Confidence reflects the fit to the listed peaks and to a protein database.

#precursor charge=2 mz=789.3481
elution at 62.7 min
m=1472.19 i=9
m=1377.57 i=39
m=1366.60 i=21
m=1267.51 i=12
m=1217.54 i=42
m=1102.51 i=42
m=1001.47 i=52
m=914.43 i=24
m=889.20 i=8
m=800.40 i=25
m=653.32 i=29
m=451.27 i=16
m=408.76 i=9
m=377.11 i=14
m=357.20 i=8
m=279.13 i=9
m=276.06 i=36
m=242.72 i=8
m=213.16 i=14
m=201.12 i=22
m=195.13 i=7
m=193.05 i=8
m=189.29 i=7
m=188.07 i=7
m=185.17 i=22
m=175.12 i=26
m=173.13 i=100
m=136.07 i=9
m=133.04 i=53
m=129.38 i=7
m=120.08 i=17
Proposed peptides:
* SIC[Carbamidomethyl]DTSNFSDYIR: very strong
Modifications: carbamidomethylation on C3
Calculated monoisotopic mass: 1576.6828 Da
Precursor mass error: -0.7 ppm
Bonds covered: 9 of 12
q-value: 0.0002
Protein match: Ubiquitin-like modifier-activating enzyme 1 (UBA1, P22314)
Position in protein: 276-288
Measured neutral mass: 1576.682 Da
Cleavage: one end was not made by the enzyme
Order taken from the database: S1-I2, S9-D10, Y11-I12
Identified fragments: 120.08 = Imm-F; 133.04 = Imm-C(cam); 136.07 = Imm-Y; 173.13 = a2; 175.12 = y1; 201.12 = b2; 276.06 = internal-C[Carbamidomethyl]D; 377.11 = internal-C[Carbamidomethyl]DT; 451.27 = y3; 653.32 = y5; 800.40 = y6; 914.43 = y7; 1001.47 = y8; 1102.51 = y9; 1217.54 = y10; 1377.57 = y11

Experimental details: The analysed material came from Homo sapiens. Sample details: material: laser-microdissected kidney biopsy tissue (FFPE); clinical group: idiopathic nephrotic syndrome. Proteolytic enzyme: trypsin. Spectra were recorded on Orbitrap Exploris 480 using HCD fragmentation.